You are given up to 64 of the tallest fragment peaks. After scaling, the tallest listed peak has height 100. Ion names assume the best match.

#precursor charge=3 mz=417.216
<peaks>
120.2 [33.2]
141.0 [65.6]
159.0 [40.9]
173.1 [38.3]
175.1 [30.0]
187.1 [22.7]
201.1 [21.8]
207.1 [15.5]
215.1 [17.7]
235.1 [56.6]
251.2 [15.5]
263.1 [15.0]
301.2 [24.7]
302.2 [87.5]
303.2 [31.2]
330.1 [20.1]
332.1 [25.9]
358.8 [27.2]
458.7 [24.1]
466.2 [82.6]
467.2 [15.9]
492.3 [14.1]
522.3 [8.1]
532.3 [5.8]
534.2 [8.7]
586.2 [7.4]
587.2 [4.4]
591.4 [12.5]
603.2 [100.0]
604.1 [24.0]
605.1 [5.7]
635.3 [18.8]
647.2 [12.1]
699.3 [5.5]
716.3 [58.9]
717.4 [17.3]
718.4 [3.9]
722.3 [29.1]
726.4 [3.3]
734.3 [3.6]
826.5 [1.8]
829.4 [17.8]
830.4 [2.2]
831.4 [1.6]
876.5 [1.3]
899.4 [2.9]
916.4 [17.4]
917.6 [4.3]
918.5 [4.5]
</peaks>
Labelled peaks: 175.1 -> y1 +R; 303.2 -> y3 +AG; 466.2 -> y4 +Y; 603.2 -> y5 +H; 302.2 -> y5^2; 716.3 -> y6 +I; 358.8 -> y6^2; 829.4 -> y7 +I; 916.4 -> y8 +S; 458.7 -> y8^2; 532.3 -> y9^2 +F; 187.1 -> b2 +AD; 534.2 -> b5 +FSI; 647.2 -> b6 +I; 215.1 -> y2-NH3; 586.2 -> y5-NH3; 699.3 -> y6-NH3; 899.4 -> y8-NH3; 159.0 -> a2; 120.2 -> immonium F; 467.2 -> y4+i; 604.1 -> y5+i; 717.4 -> y6+i; 830.4 -> y7+i; 917.6 -> y8+i
Peptide call: ADFSIIHYAGR (99%)
Modified residues: none | Formula: C57H84N16O16 | Calculated monoisotopic mass: 1248.6251 Da | Backbone bonds with an ion: 8 of 10 | Precursor neutral mass: 1248.626 Da

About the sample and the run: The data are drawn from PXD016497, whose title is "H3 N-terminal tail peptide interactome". The sample under study is from Xenopus laevis. Experimental condition: material: egg extract; extract: biotinylated H3.3 N-terminal tail peptide pull-down, streptavidin beads. Digestion was done with trypsin. Note that the data were acquired on Orbitrap Fusion with HCD fragmentation. Fragment m/z values are accurate only to about 0.5.